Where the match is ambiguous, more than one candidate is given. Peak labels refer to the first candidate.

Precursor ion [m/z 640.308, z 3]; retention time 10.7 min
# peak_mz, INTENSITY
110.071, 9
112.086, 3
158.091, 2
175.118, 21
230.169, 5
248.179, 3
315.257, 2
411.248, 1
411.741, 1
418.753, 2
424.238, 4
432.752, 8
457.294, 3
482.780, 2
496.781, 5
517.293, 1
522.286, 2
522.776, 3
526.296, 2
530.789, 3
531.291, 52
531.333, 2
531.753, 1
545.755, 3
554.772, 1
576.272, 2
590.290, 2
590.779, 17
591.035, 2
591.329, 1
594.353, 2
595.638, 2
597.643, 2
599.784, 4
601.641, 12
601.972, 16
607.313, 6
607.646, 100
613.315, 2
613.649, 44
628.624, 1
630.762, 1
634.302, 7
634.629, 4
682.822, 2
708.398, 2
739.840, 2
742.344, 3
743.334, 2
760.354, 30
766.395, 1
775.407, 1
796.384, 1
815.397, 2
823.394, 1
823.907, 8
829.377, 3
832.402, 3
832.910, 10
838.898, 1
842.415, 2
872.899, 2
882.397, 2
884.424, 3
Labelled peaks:
175.12  y1 +R
576.27  y5
760.35  y7 +PS
457.29  b2 +[TMT6plex]-LN
594.35  b3 +H
708.40  b4 +N
432.75  b5(2+) +R
496.78  b6(2+) +Q
872.90  b13(2+)
158.09  y1-NH3
742.34  y7-H2O
743.33  y7-NH3
829.38  y8-H3PO4
682.82  y12-H3PO4(2+)
739.84  y13-H3PO4(2+)
424.24  b5-NH3(2+)
531.29  b7-H3PO4(2+)
766.40  b12-H3PO4(2+)
823.91  b13-H3PO4(2+)
315.26  a1
607.65  parent-H3PO4(3+)
634.30  parent-H2O(3+)
634.63  parent-NH3(3+)
110.07  Imm-H
112.09  Imm-R-NH3
230.17  intact tag
Peptide candidates:
1. [TMT6plex]-LNHNRQS[Phospho]PSSAQDR (99%)
PTMs: a TMT 6/10/11-plex tag on the N-terminus and phosphorylation on S7; Formula: C71[13C]4H125N27[15N]O29P; Theoretical neutral mass: 1917.9009 Da; Cleavages seen: 8 of 13; Source protein: Uncharacterized protein isoform X1 (si:ch211-244b2.4, A0AC58J6K4); Organism: Danio rerio

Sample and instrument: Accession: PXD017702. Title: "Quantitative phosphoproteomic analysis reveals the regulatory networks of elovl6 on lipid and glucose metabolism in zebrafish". Species of origin: Danio rerio. Sample conditions: material: liver; extract: IMAC phosphopeptide enrichment; tmt mix: wild type and elovl6 knockout livers. The enzyme used for digestion was trypsin. The spectra come from Q Exactive Plus, and fragmentation was by HCD.